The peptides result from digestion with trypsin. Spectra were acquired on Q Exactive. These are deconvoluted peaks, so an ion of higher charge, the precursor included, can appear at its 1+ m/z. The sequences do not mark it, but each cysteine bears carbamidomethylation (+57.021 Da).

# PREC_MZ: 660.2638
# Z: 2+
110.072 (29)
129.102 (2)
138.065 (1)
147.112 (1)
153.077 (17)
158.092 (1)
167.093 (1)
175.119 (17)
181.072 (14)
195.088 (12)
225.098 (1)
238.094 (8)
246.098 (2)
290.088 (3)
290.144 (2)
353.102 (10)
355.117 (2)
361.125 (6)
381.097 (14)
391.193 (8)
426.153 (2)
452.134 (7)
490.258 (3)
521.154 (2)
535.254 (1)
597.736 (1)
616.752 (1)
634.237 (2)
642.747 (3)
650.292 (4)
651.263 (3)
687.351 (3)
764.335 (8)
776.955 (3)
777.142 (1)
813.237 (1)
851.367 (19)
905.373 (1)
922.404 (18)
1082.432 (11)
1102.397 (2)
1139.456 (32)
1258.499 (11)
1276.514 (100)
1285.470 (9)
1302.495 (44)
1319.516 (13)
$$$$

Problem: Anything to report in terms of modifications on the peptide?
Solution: Yes. What should be reported: carbamylation on the N-terminus.

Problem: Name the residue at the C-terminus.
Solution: The residue is arginine (R).

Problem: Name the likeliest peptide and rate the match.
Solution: (+43.01)-HGCASNCVTDR - 0.90

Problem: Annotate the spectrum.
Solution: 110.07 -> H immonium, 153.08 -> a1, 158.09 -> y1-NH3, 175.12 -> y1, 181.07 -> b1, 238.09 -> b2, 290.14 -> y2, 391.19 -> y3, 490.26 -> y4, 650.29 -> y5, 651.26 -> precursor-H2O++, 764.34 -> y6, 813.24 -> b7-NH3, 851.37 -> y7, 905.37 -> y8-NH3, 922.40 -> y8, 1082.43 -> y9, 1139.46 -> y10, 1319.52 -> precursor

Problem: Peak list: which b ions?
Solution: b1 and b2.